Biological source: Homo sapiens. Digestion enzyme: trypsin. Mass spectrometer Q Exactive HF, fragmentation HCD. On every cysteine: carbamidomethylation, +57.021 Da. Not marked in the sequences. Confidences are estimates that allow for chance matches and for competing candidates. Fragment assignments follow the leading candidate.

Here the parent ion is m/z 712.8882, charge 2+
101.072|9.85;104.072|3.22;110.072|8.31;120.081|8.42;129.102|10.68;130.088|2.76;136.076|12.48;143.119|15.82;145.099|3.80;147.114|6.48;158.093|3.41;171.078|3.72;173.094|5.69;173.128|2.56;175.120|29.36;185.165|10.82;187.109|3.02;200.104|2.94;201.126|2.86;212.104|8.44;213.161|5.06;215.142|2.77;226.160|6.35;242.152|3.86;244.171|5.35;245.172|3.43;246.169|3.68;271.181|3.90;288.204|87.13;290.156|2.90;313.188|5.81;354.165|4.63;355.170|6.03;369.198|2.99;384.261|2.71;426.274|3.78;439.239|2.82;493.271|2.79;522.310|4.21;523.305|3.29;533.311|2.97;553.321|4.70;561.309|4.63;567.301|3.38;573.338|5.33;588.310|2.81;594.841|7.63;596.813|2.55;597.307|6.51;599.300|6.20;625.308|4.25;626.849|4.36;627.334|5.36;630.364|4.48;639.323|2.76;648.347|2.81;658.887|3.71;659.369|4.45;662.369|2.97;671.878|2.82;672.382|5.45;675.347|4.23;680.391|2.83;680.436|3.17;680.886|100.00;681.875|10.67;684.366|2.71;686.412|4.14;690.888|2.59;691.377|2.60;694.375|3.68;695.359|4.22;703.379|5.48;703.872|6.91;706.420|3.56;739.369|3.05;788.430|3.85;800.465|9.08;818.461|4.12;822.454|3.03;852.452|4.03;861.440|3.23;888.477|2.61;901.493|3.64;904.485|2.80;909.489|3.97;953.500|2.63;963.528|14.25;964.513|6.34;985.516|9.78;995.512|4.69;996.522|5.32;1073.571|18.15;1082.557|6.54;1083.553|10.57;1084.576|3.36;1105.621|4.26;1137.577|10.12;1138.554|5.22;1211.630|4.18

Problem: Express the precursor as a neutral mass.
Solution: 1423.762 Da, which is the difference m/z − 1.00728 multiplied by 2.

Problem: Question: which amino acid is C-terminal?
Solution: R, that is, arginine.

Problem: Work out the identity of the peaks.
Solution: 175.120: y1; 288.204: y2; 573.338: y5; 686.412: y6; 800.465: y7; 963.528: y8; 1105.621: y9; 553.321: y9^2; 626.849: y10^2; 662.369: y11^2; 173.094: b2; 625.308: b5; 1137.577: b10; 158.093: y1-NH3; 271.181: y2-NH3; 594.841: y10-CH4SO^2; 630.364: y11-CH4SO^2; 561.309: b5-CH4SO; 675.347: b6-CH4SO; 788.430: b7-CH4SO; 1073.571: b10-CH4SO; 145.099: a2; 597.307: a5; 680.886: prec-CH4SO^2; 703.872: prec-H2O^2; 533.311: int. K(me)YNL; 136.076: imm. Y

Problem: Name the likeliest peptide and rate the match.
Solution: TAM(ox)K(me)YNLGLDLR
Confidence: highly likely

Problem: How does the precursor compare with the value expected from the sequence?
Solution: +8.8 ppm, based on a calculated m/z of 712.8819.